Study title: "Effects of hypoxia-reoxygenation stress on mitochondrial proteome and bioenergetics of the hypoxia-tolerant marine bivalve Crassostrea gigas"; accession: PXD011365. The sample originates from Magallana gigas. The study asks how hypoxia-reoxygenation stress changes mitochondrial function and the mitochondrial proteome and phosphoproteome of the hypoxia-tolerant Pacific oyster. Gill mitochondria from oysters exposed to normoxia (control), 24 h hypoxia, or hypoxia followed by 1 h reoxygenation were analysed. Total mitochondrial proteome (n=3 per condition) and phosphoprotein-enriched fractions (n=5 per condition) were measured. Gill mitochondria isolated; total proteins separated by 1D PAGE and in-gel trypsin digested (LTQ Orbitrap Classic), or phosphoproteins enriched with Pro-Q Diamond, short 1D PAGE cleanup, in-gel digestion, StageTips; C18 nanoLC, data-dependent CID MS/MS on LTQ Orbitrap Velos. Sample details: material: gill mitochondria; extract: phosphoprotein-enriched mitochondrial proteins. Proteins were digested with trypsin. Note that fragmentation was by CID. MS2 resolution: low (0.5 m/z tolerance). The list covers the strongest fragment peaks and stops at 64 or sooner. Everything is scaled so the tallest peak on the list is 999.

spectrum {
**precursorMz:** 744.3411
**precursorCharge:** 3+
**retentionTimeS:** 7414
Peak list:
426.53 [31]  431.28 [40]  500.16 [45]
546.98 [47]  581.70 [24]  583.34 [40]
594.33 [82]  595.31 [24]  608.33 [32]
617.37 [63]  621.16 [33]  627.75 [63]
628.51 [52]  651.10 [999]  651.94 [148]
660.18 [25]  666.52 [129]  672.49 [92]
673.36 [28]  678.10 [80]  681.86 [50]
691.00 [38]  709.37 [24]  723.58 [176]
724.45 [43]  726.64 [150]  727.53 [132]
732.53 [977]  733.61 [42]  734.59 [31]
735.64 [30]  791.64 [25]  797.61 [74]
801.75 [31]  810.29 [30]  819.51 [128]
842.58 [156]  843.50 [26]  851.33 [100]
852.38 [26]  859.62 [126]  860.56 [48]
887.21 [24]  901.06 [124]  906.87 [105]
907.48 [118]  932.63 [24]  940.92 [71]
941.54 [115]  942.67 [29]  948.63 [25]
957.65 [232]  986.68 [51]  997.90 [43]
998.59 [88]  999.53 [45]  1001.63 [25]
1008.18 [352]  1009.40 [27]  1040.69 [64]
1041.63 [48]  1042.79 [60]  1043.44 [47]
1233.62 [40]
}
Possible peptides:
1. DTTTEDDVREAFQEYGNIK [0.99]
Mods: none
Chemical formula: C94H143N25O38
Order taken from the database: D1-T2, D6-V8, R9-A11, G16-N17, I18-K19
Explained peaks: 1008.18 (y17 2+); 957.65 (y16 2+); 723.58 (y6); 842.58 (y14 2+); 819.51 (b14 2+); 901.06 (b15 2+); 906.87 (y15 2+); 851.33 (y7); 672.49 (y17 3+); 998.59 (y8); 594.33 (y5); 678.10 (y11 2+); 617.37 (b11 2+); 986.68 (b17 2+); 999.53 (y8 13C); 724.45 (y6 13C); 431.28 (y4); 1233.62 (b11); 691.00 (b12 2+); 852.38 (y7 13C); 595.31 (y5 13C)